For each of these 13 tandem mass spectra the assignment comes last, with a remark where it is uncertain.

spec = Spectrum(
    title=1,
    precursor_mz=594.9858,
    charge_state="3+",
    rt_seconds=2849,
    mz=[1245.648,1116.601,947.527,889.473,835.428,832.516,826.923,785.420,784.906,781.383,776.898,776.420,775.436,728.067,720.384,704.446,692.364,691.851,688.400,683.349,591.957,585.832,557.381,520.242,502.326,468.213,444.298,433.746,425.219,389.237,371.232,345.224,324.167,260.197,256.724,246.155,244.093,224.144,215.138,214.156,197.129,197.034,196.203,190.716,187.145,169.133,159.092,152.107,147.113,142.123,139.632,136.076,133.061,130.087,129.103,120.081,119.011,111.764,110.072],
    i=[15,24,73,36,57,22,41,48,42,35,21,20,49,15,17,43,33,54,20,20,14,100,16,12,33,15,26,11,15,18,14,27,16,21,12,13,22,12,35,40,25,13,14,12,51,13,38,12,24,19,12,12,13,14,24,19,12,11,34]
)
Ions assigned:
mz,ion
147.113,y(1) +K
260.197,y(2) +L
389.237,y(3) +E
502.326,y(4) +I
688.400,y(5) +W
775.436,y(6) +S
889.473,y(7) +N
1116.601,y(9) +NL
1245.648,y(10) +E
691.851,y(11) 2+ +H
784.906,y(13) 2+ +SV
835.428,y(14) 2+ +T
215.138,b(2) +LT
781.383,b(7)
129.103,y(1)-H2O
130.087,y(1)-NH3
371.232,y(3)-H2O
683.349,y(11)-NH3 2+
826.923,y(14)-NH3 2+
197.129,b(2)-H2O
187.145,a(2)
244.093,internal EN
324.167,internal SVH
110.072,imm. H
159.092,imm. W
Call: LTSVHENLNSWIELK 99%

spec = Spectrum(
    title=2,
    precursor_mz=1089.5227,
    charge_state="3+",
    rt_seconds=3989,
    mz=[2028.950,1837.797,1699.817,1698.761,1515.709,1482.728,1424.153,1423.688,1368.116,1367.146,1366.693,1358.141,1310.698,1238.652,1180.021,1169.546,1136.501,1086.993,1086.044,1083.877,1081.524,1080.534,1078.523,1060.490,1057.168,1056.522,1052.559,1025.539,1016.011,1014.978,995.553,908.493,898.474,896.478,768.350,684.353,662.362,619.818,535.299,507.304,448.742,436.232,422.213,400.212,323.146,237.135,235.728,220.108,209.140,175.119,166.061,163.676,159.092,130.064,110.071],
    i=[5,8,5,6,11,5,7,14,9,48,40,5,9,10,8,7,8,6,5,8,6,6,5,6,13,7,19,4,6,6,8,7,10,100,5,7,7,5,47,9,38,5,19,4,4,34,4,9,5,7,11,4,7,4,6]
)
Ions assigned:
mz,ion
175.119,y(1) +R
662.362,y(5)
400.212,y(6) 2+ +H
896.478,y(7) +P
448.742,y(7) 2+
995.553,y(8) +V
1052.559,y(9) +G
1238.652,y(10) +W
619.818,y(10) 2+
684.353,y(11) 2+ +E
1482.728,y(12) +D
1698.761,y(14) +SE
1180.021,y(20) 2+
1515.709,y(26) 2+
237.135,b(2) +VH
422.213,b(4) +GQ
535.299,b(5) +L
908.493,b(8) +PLY
1310.698,b(12)
2028.950,b(18)
1014.978,b(18) 2+
1136.501,b(20) 2+ +WG
1358.141,y(23)-NH3 2+
209.140,a(2)
507.304,a(5)
323.146,internal HGQ
436.232,internal HGQL
110.071,imm. H
159.092,imm. W
Call: VHGQLPLYGMTIEESEDEWGVPHC(+57.02)LTLR 99%

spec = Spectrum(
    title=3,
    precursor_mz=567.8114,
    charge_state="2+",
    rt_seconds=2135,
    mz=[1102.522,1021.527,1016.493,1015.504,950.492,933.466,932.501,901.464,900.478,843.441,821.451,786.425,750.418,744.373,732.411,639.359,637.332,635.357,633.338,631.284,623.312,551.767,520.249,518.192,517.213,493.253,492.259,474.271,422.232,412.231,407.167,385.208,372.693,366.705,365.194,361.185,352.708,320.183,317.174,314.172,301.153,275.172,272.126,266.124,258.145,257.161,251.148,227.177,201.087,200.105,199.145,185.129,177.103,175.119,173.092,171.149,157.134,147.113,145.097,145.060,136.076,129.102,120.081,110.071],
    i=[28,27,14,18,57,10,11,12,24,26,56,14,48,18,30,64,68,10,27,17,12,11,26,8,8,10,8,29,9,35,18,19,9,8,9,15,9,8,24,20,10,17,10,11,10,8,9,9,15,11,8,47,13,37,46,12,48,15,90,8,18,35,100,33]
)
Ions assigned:
mz,ion
175.119,y(1) +R
361.185,y(3) +AD
474.271,y(4) +I
637.332,y(5) +Y
750.418,y(6) +L
821.451,y(7) +A
950.492,y(8) +E
1021.527,y(9) +A
185.129,b(2) +LA
314.172,b(3) +E
385.208,b(4) +A
732.411,y(6)-H2O
366.705,y(6)-H2O 2+
933.466,y(8)-NH3
157.134,a(2)
272.126,internal AEA
136.076,imm. Y
Call: LAEALYIADR 99%

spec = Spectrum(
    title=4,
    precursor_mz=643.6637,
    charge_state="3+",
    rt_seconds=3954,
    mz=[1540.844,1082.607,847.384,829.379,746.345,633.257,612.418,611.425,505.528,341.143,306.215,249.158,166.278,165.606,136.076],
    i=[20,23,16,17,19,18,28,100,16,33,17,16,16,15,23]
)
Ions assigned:
mz,ion
611.425,y(5)
306.215,y(5) 2+
1082.607,y(9)
633.257,b(5)
746.345,b(6) +L
847.384,b(7) +T
829.379,b(7)-H2O
341.143,internal PEN
136.076,imm. Y
Call: YPDEQLTPENMPLILR 90%

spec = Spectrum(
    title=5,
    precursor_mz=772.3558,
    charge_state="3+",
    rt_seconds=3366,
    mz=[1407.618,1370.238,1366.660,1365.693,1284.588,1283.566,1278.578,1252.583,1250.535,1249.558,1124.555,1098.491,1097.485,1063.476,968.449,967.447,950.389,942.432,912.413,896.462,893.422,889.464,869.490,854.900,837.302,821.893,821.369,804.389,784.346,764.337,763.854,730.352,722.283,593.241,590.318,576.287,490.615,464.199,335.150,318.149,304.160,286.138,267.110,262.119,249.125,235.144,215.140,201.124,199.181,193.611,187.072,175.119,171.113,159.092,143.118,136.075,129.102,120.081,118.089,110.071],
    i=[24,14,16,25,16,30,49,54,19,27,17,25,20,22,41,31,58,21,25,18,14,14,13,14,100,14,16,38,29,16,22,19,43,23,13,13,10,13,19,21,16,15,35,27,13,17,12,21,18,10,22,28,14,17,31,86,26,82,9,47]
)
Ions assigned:
mz,ion
175.119,y(1) +R
335.150,y(2) +C(+57.02)
464.199,y(3) +E
593.241,y(4) +E
722.283,y(5) +E
837.302,y(6) +D
950.389,y(7) +I
1063.476,y(8) +L
1249.558,y(10) +GE
804.389,b(7)
967.447,b(8) +Y
1252.583,b(11) +VGE
1365.693,b(12) +L
187.072,internal GE
120.081,imm. F
136.075,imm. Y
Call: KGEFVNEYVGELIDEEEC(+57.02)R 99%

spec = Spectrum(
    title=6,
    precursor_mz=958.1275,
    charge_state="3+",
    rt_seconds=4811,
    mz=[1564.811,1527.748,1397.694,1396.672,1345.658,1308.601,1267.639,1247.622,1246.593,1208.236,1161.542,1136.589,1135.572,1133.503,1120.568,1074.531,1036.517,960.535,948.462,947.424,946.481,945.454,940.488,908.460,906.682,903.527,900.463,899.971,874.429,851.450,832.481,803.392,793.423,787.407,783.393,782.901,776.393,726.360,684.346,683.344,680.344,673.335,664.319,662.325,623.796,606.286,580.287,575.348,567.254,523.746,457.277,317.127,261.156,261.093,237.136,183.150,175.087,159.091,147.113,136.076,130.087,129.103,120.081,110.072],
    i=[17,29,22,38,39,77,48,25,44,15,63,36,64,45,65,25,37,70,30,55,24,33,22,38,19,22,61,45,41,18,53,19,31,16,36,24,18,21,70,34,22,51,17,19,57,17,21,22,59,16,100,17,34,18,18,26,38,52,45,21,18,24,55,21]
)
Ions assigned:
mz,ion
147.113,y(1) +K
575.348,y(5)
832.481,y(8) +GSI
903.527,y(9) +A
960.535,y(10) +G
1120.568,y(11) +C(+57.02)
1267.639,y(12) +F
1396.672,y(13) +E
1527.748,y(14) +M
947.424,b(9)
1133.503,b(10) +W
567.254,b(10) 2+
1246.593,b(11) +L
623.796,b(11) 2+
1345.658,b(12) +V
673.335,b(12) 2+
129.103,y(1)-H2O
130.087,y(1)-NH3
664.319,b(12)-H2O 2+
110.072,imm. H
120.081,imm. F
159.091,imm. W
Call: SPPGHDDQLWLVMEFC(+57.02)GAGSITDLVK 90%

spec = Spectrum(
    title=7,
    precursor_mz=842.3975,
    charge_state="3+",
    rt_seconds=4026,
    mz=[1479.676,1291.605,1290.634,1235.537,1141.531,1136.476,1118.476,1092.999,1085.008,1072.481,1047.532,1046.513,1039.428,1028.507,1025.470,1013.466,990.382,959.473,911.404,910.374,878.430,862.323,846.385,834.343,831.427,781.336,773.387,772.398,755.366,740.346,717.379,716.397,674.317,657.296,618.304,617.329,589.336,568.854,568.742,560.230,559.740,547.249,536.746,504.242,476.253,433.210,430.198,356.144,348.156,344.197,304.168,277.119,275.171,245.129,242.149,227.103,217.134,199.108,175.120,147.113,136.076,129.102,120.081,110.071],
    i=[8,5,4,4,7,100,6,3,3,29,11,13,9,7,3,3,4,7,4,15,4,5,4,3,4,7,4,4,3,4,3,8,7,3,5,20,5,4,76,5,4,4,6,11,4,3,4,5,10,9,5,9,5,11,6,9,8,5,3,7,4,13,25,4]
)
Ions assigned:
mz,ion
147.113,y(1) +K
275.171,y(2) +Q
781.336,y(6)
910.374,y(7) +E
1039.428,y(8) +E
1136.476,y(9) +P
568.742,y(9) 2+
1235.537,y(10) +V
1479.676,y(12) +PF
740.346,y(12) 2+
304.168,b(3) +GVF
433.210,b(4) +E
504.242,b(5) +A
617.329,b(6) +I
716.397,b(7) +V
831.427,b(8) +D
959.473,b(9) +Q
1046.513,b(10) +S
1290.634,b(12) +PF
846.385,y(7)-CH4SO
1072.481,y(9)-CH4SO
1118.476,y(9)-H2O
536.746,y(9)-CH4SO 2+
559.740,y(9)-H2O 2+
560.230,y(9)-NH3 2+
1028.507,b(10)-H2O
129.102,a(2)
476.253,a(5)
589.336,a(6)
199.108,internal PE-CO
217.134,internal PF-CO
227.103,internal PE
245.129,internal PF
277.119,internal FE
344.197,internal PFV
348.156,internal FEA
356.144,internal PEE
120.081,imm. F
Call: GVFEAIVDQSPFVPEETM(+15.99)EEQK 99%

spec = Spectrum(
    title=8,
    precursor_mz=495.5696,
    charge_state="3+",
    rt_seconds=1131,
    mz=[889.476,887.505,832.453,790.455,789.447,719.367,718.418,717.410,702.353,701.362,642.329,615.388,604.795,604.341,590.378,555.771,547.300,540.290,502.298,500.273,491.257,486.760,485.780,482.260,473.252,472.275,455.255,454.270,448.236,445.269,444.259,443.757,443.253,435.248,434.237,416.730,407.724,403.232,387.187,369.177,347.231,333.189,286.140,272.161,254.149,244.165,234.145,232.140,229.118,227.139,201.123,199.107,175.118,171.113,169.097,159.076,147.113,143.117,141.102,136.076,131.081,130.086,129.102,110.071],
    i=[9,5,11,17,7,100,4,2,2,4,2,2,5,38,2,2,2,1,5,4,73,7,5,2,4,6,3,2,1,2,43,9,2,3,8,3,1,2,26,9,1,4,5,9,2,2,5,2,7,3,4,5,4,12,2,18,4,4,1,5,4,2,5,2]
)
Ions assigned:
mz,ion
147.113,y(1) +K
234.145,y(2) +S
547.300,y(5) +LEA
604.341,y(6) +G
717.410,y(7) +L
832.453,y(8) +D
416.730,y(8) 2+
555.771,y(10) 2+ +YD
129.102,y(1)-H2O
130.086,y(1)-NH3
407.724,y(8)-H2O 2+
136.076,imm. Y
Call: MDKYDDLGLEASK 90%

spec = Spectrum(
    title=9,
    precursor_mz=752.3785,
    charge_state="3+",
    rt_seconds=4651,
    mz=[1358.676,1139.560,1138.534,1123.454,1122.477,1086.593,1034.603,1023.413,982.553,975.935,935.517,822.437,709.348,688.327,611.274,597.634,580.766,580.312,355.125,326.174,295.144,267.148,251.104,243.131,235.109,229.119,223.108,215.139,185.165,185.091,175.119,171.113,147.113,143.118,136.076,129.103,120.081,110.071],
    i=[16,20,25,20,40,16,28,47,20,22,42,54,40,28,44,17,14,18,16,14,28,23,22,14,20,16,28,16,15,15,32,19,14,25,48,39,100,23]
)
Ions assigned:
mz,ion
175.119,y(1) +R
580.312,y(4) +YLE
709.348,y(5) +E
822.437,y(6) +L
935.517,y(7) +L
1034.603,y(8) +V
1023.413,b(9)
1122.477,b(10) +V
611.274,b(11) 2+ +V
229.119,internal EV
110.071,imm. H
136.076,imm. Y
Call: EQHPESGEEVVVLLEYLER 90%

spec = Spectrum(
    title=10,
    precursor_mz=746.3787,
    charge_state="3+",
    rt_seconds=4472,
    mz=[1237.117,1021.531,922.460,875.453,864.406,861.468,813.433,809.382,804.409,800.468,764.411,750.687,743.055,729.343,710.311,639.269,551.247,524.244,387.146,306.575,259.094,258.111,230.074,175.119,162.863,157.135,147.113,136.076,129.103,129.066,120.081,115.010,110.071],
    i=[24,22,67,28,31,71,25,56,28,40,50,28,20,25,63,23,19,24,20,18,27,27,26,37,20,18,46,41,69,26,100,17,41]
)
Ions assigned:
mz,ion
175.119,y(1) +R
524.244,y(4) +SFD
639.269,y(5) +D
809.382,y(7) +VA
922.460,y(8) +L
1021.531,y(9) +V
764.411,y(14) 2+
861.468,y(16) 2+ +PP
129.066,b(2) +GA
258.111,b(3) +E
387.146,b(4) +E
710.311,b(7) +EPP
804.409,y(15)-NH3 2+
259.094,internal EE
120.081,imm. F
Call: GAEEEPPPPLQAVLVADSFDR 90%

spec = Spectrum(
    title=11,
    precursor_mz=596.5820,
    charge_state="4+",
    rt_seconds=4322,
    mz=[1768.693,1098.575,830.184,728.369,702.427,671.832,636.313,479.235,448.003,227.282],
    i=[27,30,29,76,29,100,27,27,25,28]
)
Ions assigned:
mz,ion
702.427,y(6)
636.313,b(12) 2+
671.832,b(13) 2+ +A
728.369,b(14) 2+ +I
Call: TGPGQHLNHSELAILLNLLQSK 60%

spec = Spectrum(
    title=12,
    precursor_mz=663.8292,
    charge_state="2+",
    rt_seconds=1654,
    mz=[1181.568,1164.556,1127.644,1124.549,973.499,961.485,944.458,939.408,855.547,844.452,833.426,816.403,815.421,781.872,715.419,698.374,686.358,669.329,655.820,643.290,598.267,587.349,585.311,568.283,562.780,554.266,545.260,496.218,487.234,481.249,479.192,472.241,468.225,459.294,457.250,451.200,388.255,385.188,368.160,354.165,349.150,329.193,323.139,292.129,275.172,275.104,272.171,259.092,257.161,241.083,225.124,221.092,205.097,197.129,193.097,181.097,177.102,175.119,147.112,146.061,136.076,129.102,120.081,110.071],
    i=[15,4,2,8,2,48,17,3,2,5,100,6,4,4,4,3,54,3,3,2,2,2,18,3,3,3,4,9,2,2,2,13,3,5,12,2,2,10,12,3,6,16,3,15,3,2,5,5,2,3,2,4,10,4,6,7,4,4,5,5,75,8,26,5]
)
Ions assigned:
mz,ion
147.112,y(1) +K
275.172,y(2) +Q
388.255,y(3) +L
459.294,y(4) +A
587.349,y(5) +Q
715.419,y(6) +Q
844.452,y(7) +E
973.499,y(8) +E
225.124,b(2) +(-17.03)-QL
354.165,b(3) +E
939.408,b(8)
129.102,y(1)-H2O
257.161,y(2)-H2O
698.374,y(6)-NH3
197.129,a(2)
Call: (-17.03)-QLEEEQQALQK 90%

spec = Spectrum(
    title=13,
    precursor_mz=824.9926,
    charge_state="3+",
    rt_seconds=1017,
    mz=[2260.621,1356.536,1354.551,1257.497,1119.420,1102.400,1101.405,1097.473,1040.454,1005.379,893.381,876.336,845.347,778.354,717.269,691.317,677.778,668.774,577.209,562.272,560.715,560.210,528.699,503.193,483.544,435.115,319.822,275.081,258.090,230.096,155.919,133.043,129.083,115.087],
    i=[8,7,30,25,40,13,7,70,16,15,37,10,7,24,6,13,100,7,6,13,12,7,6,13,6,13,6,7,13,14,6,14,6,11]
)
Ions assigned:
mz,ion
562.272,y(4)
691.317,y(5) +E
778.354,y(6) +S
893.381,y(7) +D
1040.454,y(8) +F
1097.473,y(9) +G
1257.497,y(10) +C(+57.02)
1354.551,y(11) +P
677.778,y(11) 2+
275.081,b(2) +C(+57.02)N
435.115,b(3) +C(+57.02)
876.336,b(7)
1005.379,b(8) +E
503.193,b(8) 2+
1119.420,b(9) +N
560.210,b(9) 2+
717.269,b(12) 2+ +PC(+57.02)G
668.774,y(11)-H2O 2+
1101.405,b(9)-H2O
1102.400,b(9)-NH3
133.043,a(1)
230.096,internal PC(+57.02)-CO
258.090,internal PC(+57.02)
577.209,internal PC(+57.02)GFD
Call: C(+57.02)NC(+57.02)KPTDENPC(+57.02)GFDSEC(+57.02)LNR 99%

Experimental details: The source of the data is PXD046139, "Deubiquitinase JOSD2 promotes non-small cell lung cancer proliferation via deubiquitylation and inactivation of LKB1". The sample originates from Homo sapiens. 293FT/293T cells expressing JOSD2-HA or JOSD2-SBP (or vector); NP40/RIPA lysis; HA-bead or streptavidin pull-down; on-bead trypsin digestion; LC-MS/MS on a Q Exactive Plus. Sample details: material: cell lysate affinity pull-down. Proteins were cut into peptides with trypsin. The mass spectrometer used was Q Exactive Plus, with HCD as the fragmentation method.